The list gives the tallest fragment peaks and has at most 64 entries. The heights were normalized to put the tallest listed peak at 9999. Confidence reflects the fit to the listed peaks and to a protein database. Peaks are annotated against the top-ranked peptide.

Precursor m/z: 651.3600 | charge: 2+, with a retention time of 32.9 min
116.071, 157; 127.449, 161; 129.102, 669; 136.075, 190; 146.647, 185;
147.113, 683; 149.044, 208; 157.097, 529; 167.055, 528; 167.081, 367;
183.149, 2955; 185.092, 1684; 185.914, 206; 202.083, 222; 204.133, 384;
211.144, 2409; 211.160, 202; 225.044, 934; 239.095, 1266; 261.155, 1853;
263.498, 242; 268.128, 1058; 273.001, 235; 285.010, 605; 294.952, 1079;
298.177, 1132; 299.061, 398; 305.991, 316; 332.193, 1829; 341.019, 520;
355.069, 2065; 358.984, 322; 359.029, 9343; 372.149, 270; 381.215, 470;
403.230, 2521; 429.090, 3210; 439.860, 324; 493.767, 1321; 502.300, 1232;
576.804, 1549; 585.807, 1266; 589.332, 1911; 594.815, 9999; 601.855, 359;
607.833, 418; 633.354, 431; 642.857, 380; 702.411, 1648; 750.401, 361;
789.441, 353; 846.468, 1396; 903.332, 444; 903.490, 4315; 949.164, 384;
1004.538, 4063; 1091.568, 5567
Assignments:
y1 +K	147.113
y2 +G	204.133
y3 +G	261.155
y4 +A	332.193
y5 +A	403.230
y6 +V	502.300
y7 +S	589.332
y8 +L	702.411
y9 +S	789.441
y10 +G	846.468
y11 +G	903.490
y12 +T	1004.538
y13 +S	1091.568
y14(2+) +P	594.815
b2 +LP	211.144
b3 +S	298.177
y1-18	129.102
y12-18(2+)	493.767
y14-18(2+)	585.807
b4-18	381.215
a2	183.149
int. PS-28	157.097
int. PS-18	167.081
int. PS	185.092
int. GGS	202.083
Call: LPSTGGSLSVAAGGK
Probability correct: 99%
Modifications: none; Molecular formula: C55H96N16O20; Precursor mass error: +5.2 ppm; Explained intensity: 64%; Bond coverage: 14 of 14; Protein match: Charged multivesicular body protein 2a (CHMP2A, O43633); Protein positions: 182-196; Species: Homo sapiens; Order not fixed by the main ion series: none

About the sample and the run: Sample organism: Homo sapiens. Fragmented using HCD.